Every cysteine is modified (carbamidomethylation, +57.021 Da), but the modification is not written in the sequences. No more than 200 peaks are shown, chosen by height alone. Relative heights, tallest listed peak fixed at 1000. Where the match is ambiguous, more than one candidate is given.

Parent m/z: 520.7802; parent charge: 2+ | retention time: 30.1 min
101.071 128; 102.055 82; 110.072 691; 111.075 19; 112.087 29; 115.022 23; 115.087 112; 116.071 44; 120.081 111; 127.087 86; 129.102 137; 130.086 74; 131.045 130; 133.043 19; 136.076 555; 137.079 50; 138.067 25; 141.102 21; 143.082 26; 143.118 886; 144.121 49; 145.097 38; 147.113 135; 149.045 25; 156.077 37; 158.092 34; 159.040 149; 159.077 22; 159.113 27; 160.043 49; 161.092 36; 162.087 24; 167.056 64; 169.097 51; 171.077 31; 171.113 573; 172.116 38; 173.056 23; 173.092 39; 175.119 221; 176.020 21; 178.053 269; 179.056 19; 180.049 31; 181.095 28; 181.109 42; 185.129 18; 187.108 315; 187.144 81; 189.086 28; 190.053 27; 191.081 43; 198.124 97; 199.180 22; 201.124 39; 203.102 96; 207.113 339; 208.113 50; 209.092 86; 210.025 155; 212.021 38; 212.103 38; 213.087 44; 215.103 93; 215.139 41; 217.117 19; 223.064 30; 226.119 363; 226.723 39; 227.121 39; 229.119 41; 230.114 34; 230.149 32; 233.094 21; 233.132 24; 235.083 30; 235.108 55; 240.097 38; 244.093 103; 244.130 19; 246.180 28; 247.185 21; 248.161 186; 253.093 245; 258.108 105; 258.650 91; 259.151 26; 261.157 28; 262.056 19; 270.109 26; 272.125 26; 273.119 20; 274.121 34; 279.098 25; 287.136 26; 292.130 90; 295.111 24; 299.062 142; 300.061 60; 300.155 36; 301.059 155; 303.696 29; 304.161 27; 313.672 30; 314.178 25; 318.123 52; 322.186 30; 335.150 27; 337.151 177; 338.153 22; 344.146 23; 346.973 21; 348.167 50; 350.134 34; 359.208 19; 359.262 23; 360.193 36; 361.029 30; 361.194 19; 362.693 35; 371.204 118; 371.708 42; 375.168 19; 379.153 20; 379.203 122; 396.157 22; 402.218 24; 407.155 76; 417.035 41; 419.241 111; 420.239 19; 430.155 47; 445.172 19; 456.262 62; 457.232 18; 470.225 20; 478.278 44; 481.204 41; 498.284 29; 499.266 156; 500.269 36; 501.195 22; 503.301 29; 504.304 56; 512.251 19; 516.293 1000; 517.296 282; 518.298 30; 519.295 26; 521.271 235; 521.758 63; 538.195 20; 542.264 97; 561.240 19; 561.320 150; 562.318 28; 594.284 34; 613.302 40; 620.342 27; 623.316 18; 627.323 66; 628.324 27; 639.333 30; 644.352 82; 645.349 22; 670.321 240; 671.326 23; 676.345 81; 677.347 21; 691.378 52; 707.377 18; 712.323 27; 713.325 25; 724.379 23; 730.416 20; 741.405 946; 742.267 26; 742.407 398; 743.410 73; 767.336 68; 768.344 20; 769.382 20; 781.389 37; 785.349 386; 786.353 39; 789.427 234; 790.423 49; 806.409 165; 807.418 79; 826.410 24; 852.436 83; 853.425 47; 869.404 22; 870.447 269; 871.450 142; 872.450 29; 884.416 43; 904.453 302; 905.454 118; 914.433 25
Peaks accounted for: y1 +R 175.119, y2 +F 322.186, y3 +P 419.241, y4 +P 516.293, y4^2 258.650, y5 +Q 644.352, y6 +P 741.405, y6^2 371.204, y7 +E 870.447, b2 +AV 171.113, b3 +E 300.155, y1-NH3 158.092, y3-NH3 402.218, y4-H2O 498.284, y4-NH3 499.266, y5-NH3 627.323, y6-NH3 724.379, y6-NH3^2 362.693, y7-H2O 852.436, y7-NH3 853.425, a2 143.118, imm Q 101.071, imm E 102.055, imm R-NH3 112.087, imm F 120.081, a2 M+1 144.121, b2 M+1 172.116, y4^2 M+1 259.151, y6^2 M+1 371.708, y4-NH3 M+1 500.269, y4 M+1 517.296, y4 M+2 518.298, y5-NH3 M+1 628.324, y5 M+1 645.349, y6 M+1 742.407, y6 M+2 743.410, y7 M+1 871.450, y7 M+2 872.450
Proposed peptide: AVEPQPPFR
Probability: 99%
Mass error: +0.7 ppm | Matched intensity: 36% | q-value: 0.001 | Protein: Lysyl oxidase homolog 1 (Loxl1, P97873) | Protein positions: 350-358 | Taxon: Mus musculus | Neutral mass: 1039.546 Da | Order not shown by the fragments: A1-V2

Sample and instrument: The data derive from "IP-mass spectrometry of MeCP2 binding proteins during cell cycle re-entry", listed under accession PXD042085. The biological material was derived from Mus musculus. The study looks for ubiquitination-system proteins that bind MeCP2 as mouse fibroblasts re-enter the cell cycle. Cells were serum-starved for 36 hours, then stimulated with serum for 3 or 9 hours, and MeCP2 was immunoprecipitated, with IgG as the negative control, before mass spectrometry. Sample conditions: strain: NIH3T3; material: cells; time: 9 hours. The protease here was trypsin. MS used: Q Exactive.